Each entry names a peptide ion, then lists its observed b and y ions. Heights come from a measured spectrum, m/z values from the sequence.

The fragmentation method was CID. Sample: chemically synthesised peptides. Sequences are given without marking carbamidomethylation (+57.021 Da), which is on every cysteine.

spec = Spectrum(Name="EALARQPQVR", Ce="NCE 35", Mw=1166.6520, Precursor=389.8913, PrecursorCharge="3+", peaks=[(175.119, 4, "y1"), (201.087, 2, "b2"), (250.153, 41, "y4++"), (274.187, 8, "y2"), (314.171, 4, "b3"), (383.714, 53, "b7++"), (392.233, 55, "y6++"), (402.246, 4, "y3"), (427.751, 100, "y7++"), (484.293, 15, "y8++"), (499.299, 68, "y4"), (541.309, 4, "b5"), (627.357, 4, "y5")])

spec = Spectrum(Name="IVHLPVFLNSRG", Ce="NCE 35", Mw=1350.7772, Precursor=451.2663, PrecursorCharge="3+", peaks=[(217.111, 2, "y4++"), (232.140, 1, "y2"), (273.653, 23, "y5++"), (319.172, 12, "y3"), (330.216, 11, "b6++"), (347.188, 28, "y6++"), (350.219, 3, "b3"), (403.750, 37, "b7++"), (433.215, 100, "y4"), (445.248, 11, "y8++"), (460.292, 17, "b8++"), (463.303, 2, "b4"), (501.790, 2, "y9++"), (517.313, 14, "b9++"), (546.299, 30, "y5"), (560.355, 4, "b5"), (570.320, 17, "y10++"), (619.854, 3, "y11++"), (638.880, 5, "b11++"), (659.424, 24, "b6"), (693.368, 15, "y6"), (806.492, 29, "b7"), (919.576, 1, "b8")])

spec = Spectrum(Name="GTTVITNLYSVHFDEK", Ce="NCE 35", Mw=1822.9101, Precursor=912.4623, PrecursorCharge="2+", peaks=[(276.155, 5, "y2"), (359.193, 5, "b4"), (391.182, 8, "y3"), (472.277, 4, "b5"), (538.251, 25, "y4"), (573.324, 4, "b6"), (626.304, 2, "y10++"), (675.310, 66, "y5"), (676.828, 9, "y11++"), (687.367, 2, "b7"), (733.370, 13, "y12++"), (774.378, 25, "y6"), (782.904, 18, "y13++"), (800.451, 13, "b8"), (833.428, 12, "y14++"), (839.410, 1, "b15++"), (861.410, 73, "y7"), (883.952, 4, "y15++"), (963.515, 8, "b9"), (1024.473, 98, "y8"), (1050.547, 3, "b10"), (1137.557, 36, "y9"), (1149.615, 5, "b11"), (1251.600, 55, "y10"), (1286.674, 32, "b12"), (1352.648, 100, "y11"), (1433.742, 18, "b13"), (1465.732, 43, "y12"), (1548.769, 38, "b14"), (1564.801, 3, "y13"), (1677.812, 9, "b15")])

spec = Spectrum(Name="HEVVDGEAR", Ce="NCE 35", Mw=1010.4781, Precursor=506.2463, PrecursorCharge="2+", peaks=[(175.119, 7, "y1"), (246.156, 55, "y2"), (267.109, 63, "b2"), (323.661, 1, "y6++"), (366.177, 10, "b3"), (373.196, 5, "y7++"), (375.199, 2, "y3"), (383.672, 5, "b7++"), (432.220, 57, "y4"), (437.717, 7, "y8++"), (465.246, 14, "b4"), (547.247, 18, "y5"), (580.273, 37, "b5"), (646.315, 48, "y6"), (745.384, 100, "y7"), (766.337, 45, "b7"), (837.374, 7, "b8"), (874.427, 51, "y8")])

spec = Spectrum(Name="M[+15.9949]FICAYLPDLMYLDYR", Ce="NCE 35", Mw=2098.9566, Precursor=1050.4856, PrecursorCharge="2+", peaks=[(338.182, 10, "y2"), (408.195, 4, "b3"), (453.209, 3, "y3"), (544.758, 4, "y8++"), (566.293, 4, "y4"), (568.226, 2, "b4"), (593.284, 2, "y9++"), (639.263, 6, "b5"), (649.826, 2, "y10++"), (729.357, 17, "y5"), (802.326, 13, "b6"), (846.892, 4, "y13++"), (860.397, 14, "y6"), (903.434, 6, "y14++"), (915.410, 92, "b7"), (973.481, 4, "y7"), (976.968, 4, "y15++"), (1012.463, 3, "b8"), (1185.561, 100, "y9"), (1240.574, 5, "b10"), (1298.645, 28, "y10"), (1371.615, 6, "b11"), (1461.708, 18, "y11"), (1532.745, 15, "y12"), (1534.678, 4, "b12"), (1647.762, 6, "b13"), (1692.776, 11, "y13"), (1762.789, 5, "b14"), (1805.860, 1, "y14"), (1925.852, 5, "b15")])

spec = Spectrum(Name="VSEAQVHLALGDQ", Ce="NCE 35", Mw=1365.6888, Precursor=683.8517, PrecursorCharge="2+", peaks=[(262.103, 10, "y2"), (316.150, 3, "b3"), (319.125, 24, "y3"), (377.198, 1, "y7++"), (387.187, 6, "b4"), (426.732, 7, "y8++"), (432.209, 42, "y4"), (468.251, 9, "b9++"), (490.762, 4, "y9++"), (503.246, 16, "y5"), (515.246, 7, "b5"), (524.793, 10, "b10++"), (526.280, 12, "y10++"), (553.304, 22, "b11++"), (590.801, 10, "y11++"), (610.817, 93, "b12++"), (614.314, 42, "b6"), (616.330, 12, "y6"), (634.318, 28, "y12++"), (751.373, 16, "b7"), (753.389, 33, "y7"), (852.457, 27, "y8"), (864.457, 21, "b8"), (935.495, 69, "b9"), (980.516, 15, "y9"), (1048.579, 100, "b10"), (1051.553, 13, "y10"), (1105.600, 19, "b11"), (1180.596, 4, "y11"), (1220.627, 79, "b12")])